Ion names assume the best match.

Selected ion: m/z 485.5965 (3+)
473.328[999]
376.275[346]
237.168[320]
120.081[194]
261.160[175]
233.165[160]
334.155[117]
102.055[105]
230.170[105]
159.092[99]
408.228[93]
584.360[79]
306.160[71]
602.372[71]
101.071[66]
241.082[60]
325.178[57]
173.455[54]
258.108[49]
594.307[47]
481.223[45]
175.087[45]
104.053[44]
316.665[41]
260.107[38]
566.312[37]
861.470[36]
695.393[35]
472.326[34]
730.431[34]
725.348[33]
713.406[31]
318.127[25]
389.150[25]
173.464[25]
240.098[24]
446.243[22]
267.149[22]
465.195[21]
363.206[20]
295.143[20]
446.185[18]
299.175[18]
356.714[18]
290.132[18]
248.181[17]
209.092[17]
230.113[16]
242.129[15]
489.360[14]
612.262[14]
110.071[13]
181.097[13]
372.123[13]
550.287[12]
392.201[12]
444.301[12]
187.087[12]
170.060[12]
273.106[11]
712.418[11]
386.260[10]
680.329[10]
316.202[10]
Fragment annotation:
y1 +K[TMT6plex]: 376.275
y2 +P: 473.328
y2++: 237.168
y3 +E: 602.372
y4 +Q: 730.431
y5 +M: 861.470
b2 +LF: 261.160
b3 +F: 408.228
b4 +W: 594.307
b5 +M: 725.348
y3-H2O: 584.360
y4-H2O: 712.418
y4-NH3: 713.406
y4-H2O++: 356.714
a2: 233.165
a4: 566.312
internal QE-CO: 230.113
internal QE-H2O: 240.098
internal QE: 258.108
internal MQ: 260.107
internal FF-CO: 267.149
internal WM-CO: 290.132
internal FF: 295.143
internal FW-CO: 306.160
internal WM: 318.127
internal FW: 334.155
internal MQE: 389.150
internal WMQ: 446.185
internal FWM: 465.195
internal FFW: 481.223
internal FFWM: 612.262
imm(Q): 101.071
imm(E): 102.055
imm(M): 104.053
imm(F): 120.081
imm(W): 159.092
cleaved tag: 230.170
Matches:
1. LFFWMQEPK[TMT6plex] (confidence 0.99)
Modified residues: a TMT 6/10/11-plex tag on K9
Elemental formula: C69[13C]4H104N13[15N]O15S
Calculated mass: 1453.7631 Da
Intensity explained: 85%
Bonds covered: 7 of 8
Neutral mass: 1453.768 Da

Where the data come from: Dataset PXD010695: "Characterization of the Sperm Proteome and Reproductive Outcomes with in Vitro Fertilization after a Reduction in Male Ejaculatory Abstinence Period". Organism(s): Homo sapiens. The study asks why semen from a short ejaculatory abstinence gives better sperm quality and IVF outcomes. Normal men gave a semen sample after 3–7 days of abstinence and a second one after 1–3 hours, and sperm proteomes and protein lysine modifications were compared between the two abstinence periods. The sample: material: sperm from semen; clinical group: normal. Protease: trypsin. Mass spectrometer Orbitrap Fusion, fragmentation HCD.